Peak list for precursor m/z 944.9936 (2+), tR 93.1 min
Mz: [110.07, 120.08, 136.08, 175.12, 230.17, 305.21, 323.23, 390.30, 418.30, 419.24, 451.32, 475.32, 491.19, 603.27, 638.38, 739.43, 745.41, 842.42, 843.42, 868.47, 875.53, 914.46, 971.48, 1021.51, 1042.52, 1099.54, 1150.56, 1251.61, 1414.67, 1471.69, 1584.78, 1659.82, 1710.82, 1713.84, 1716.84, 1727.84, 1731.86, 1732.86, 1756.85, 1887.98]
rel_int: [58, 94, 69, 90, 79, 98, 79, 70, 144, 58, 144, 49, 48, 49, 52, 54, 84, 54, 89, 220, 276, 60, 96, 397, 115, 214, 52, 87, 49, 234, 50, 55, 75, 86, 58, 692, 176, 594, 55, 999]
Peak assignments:
120.08,imm. F
136.08,imm. Y
175.12,y1+
305.21,intact tag
390.30,a1+
418.30,b1+
419.24,y3+
475.32,b2+
603.27,int PQFTE
638.38,b3+
739.43,b4+
868.47,b5+
1021.51,y8+
1150.56,y9+
1251.61,y10+
1414.67,y11+
1471.69,y12+
Assignment: (tmtpro)-LGYTEPQFTELMR
Conf.: 99%
Modifications: a TMTpro tag on the N-terminus
Formula: C79[13C]7H134N18[15N]2O25S
Calculated mass: 1887.9725 Da
Cleavages seen: 7 of 12
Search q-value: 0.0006
Observed mass: 1887.973 Da
Termini: one end was not made by the enzyme

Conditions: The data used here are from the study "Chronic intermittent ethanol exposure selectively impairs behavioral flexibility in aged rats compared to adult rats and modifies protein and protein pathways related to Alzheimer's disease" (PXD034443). The sample under study is from Rattus norvegicus. Conditions of this sample: material: hippocampus; time: young adult (8 weeks old at start); tmt mix: ethanol gavage and water gavage rats; fraction: 3. The peptides result from digestion with trypsin. Instrument used: Q Exactive HF.